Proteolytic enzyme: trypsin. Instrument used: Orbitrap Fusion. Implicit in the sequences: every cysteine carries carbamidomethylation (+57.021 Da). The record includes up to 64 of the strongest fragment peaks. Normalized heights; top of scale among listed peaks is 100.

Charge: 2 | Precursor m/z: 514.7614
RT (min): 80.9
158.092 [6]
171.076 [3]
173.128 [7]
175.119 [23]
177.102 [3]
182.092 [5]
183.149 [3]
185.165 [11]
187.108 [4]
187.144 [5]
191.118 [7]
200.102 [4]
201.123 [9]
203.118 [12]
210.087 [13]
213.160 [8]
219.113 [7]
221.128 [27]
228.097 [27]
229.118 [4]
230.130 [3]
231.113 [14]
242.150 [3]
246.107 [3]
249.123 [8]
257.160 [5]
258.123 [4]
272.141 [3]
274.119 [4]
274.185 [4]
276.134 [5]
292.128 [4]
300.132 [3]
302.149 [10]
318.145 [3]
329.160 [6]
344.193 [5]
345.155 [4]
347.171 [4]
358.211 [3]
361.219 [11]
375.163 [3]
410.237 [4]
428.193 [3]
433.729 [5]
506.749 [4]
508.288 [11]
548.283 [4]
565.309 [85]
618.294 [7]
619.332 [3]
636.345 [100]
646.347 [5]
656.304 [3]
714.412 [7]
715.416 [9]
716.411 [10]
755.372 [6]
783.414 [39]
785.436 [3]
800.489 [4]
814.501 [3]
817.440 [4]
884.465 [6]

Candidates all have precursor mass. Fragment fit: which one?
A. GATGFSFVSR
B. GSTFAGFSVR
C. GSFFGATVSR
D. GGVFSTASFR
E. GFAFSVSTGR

GSTFAGFSVR, choice B. Matches (b and y ions) = 3 for A, 9 for B, 4 for C, 1 for D and 2 for E.

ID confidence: almost certain, 99%
Annotation: 636.345 (y_6); 565.309 (y_5); 783.414 (y_7); 228.097 (b_3-H2O); 221.128 (int. TF-CO); 175.119 (y_1); 231.113 (int. TF-H2O); 508.288 (y_4); 361.219 (y_3); 249.123 (int. TF); 219.113 (int. FA); 191.118 (int. FA-CO); 884.465 (y_8); 158.092 (y_1-NH3); 433.729 (y_8-H2O²⁺); 276.134 (int. FAG); 344.193 (y_3-NH3); 257.160 (y_2-NH3); 187.108 (int. SV); 274.185 (y_2); 548.283 (y_5-NH3); 292.128 (int. GFS); 274.119 (int. GFS-H2O); 246.107 (b_3); 375.163 (b_4-H2O)